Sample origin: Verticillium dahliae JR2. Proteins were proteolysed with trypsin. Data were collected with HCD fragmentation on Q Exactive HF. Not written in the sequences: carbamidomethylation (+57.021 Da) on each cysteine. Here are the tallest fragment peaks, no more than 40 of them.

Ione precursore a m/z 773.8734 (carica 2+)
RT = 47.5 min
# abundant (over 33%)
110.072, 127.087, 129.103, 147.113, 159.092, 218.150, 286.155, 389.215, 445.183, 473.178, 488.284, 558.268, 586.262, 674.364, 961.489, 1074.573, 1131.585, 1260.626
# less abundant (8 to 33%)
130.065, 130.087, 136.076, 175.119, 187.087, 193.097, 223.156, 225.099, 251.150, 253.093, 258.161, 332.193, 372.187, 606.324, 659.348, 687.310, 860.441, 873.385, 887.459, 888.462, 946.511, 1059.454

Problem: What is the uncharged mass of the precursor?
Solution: 1545.732 Da = 2 × (m/z − 1.00728).

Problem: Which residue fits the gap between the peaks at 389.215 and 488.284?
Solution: gap=99.069; residue=valine (V); residue mass=99.068

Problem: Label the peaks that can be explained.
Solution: 389.215 y4; 961.489 y8; 473.178 b4; 445.183 a4; 586.262 b5; 488.284 y5; 558.268 a5; 110.072 H immonium; 674.364 y6; 159.092 W immonium; 1074.573 y9; 129.103 y1-H2O; 286.155 int WV; 218.150 y2; 147.113 y1; 253.093 int DH; 258.161 int WV-CO; 860.441 y7; 136.076 Y immonium; 193.097 a2; 687.310 b6; 873.385 b7; 332.193 y3; 223.156 int HI-CO; 251.150 int HI; 606.324 y10 2+; 225.099 int DH-CO; 130.087 y1-NH3; 372.187 y4-NH3

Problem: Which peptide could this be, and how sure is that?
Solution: GYDHITWWVGNAK
Conf.: high
Next best: nothing close

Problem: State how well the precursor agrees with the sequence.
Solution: The deviation from the calculated m/z of 773.8755 is -2.7 ppm.